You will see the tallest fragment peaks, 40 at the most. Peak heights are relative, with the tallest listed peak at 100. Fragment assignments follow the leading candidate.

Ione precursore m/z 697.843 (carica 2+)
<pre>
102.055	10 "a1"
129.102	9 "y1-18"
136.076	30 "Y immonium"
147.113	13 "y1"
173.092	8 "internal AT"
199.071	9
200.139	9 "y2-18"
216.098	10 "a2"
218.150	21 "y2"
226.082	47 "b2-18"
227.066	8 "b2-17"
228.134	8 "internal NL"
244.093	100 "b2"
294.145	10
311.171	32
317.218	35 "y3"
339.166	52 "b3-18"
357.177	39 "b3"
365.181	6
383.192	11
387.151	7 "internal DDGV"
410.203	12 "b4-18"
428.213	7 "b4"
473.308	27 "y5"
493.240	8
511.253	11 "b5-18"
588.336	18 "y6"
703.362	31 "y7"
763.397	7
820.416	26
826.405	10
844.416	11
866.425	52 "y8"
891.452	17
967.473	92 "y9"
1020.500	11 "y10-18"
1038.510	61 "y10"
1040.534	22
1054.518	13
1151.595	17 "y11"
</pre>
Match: ENLATYDDGVVAK [0.99]
Monoisotopic mass: 1393.6725 Da | Backbone bonds with an ion: 10 of 12 | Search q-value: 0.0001 | Protein: Putative amidase (sll0828, Q55424) | Location: 140-152 | Order taken from the database: E1-N2, G9-V10

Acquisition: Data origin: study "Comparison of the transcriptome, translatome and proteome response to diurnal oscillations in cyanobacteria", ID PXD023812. Sample species: Synechocystis sp. PCC 6803 substr. GT-I. Sample conditions: strain: PCC 6803 substrain GT-I; material: cells; medium: BG-11; setting: turbidostat photobioreactor, artificial day-night light regime, 7% CO2. The proteins underwent trypsin digestion. Instrument: Q Exactive HF (fragmentation by HCD).